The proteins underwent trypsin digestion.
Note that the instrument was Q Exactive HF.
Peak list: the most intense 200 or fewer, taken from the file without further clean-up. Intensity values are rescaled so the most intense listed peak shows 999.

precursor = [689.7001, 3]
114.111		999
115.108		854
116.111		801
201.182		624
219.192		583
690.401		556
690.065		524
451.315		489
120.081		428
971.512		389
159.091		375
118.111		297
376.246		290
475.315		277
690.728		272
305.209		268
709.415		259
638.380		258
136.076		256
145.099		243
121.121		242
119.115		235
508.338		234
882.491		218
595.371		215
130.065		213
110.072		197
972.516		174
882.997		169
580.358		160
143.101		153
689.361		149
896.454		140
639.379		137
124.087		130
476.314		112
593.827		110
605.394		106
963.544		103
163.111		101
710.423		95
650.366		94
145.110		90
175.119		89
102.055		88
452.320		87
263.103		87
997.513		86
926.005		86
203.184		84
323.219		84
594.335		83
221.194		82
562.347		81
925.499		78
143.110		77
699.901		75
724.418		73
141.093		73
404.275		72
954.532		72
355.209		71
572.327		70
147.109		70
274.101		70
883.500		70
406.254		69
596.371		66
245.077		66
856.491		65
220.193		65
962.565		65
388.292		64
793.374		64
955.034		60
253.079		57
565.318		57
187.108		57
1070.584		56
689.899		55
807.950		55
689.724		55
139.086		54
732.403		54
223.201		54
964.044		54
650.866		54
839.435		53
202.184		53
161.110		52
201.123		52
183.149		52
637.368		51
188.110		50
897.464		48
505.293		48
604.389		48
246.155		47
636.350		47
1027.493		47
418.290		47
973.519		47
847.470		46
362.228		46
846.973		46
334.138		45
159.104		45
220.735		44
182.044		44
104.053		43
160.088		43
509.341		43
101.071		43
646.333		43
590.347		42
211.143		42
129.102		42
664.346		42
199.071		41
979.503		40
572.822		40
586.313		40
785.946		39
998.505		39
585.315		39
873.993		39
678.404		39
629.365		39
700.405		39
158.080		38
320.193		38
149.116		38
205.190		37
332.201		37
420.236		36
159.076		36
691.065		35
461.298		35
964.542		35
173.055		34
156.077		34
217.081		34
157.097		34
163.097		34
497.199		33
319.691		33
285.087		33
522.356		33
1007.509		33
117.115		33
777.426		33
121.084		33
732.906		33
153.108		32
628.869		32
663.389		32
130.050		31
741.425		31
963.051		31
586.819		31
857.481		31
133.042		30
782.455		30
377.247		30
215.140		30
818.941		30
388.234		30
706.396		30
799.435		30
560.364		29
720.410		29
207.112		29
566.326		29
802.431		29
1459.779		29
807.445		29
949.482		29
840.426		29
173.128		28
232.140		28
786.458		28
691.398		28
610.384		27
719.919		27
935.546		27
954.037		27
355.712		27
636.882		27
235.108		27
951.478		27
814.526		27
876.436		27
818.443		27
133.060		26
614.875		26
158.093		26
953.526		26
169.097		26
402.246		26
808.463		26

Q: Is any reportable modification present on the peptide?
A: Yes. Reportable: an iTRAQ 8-plex tag on the N-terminus and an iTRAQ 8-plex tag on K14.

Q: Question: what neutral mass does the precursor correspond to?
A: With 1.00728 as the proton mass, (m/z − 1.00728) × 3 = 2066.078 Da.

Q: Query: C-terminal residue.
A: Lysine, K.

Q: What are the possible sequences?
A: [+304.2054]-AVYAFDVTGDESGK[+304.2054] (confidence 0.99)

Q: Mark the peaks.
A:
mz,ion
102.055,immonium E
114.111,reporter
115.108,reporter
116.111,reporter
117.115,reporter
118.111,reporter
119.115,reporter
121.121,reporter
136.076,immonium Y
246.155,y(2)-17^2+
274.101,int(TGD)
305.209,tag ion
334.138,int(AFD)
376.246,b(1)
377.247,b(1) isotope
451.315,y(1)
452.320,y(1) isotope
475.315,b(2)
497.199,int(YAFD)
508.338,y(2)
509.341,y(2) isotope
595.371,y(3)
596.371,y(3) isotope
610.384,a(3)
638.380,b(3)
639.379,b(3) isotope
706.396,y(4)-18
709.415,b(4)
710.423,b(4) isotope
724.418,y(4)
839.435,y(5)
856.491,b(5)
896.454,y(6)
897.464,y(6) isotope
971.512,b(6)
972.516,b(6) isotope
973.519,b(6) 2nd isotope
979.503,y(7)-18
997.513,y(7)
1070.584,b(7)

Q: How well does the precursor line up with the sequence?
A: m/z (calc) = 689.7000; error = +0.2 ppm.

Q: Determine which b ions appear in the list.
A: b1, b2, b3, b4, b5, b6 and b7.

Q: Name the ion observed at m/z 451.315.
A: m/z 451.315 is assigned as y(1), that is, the last residue (K), charge 1+.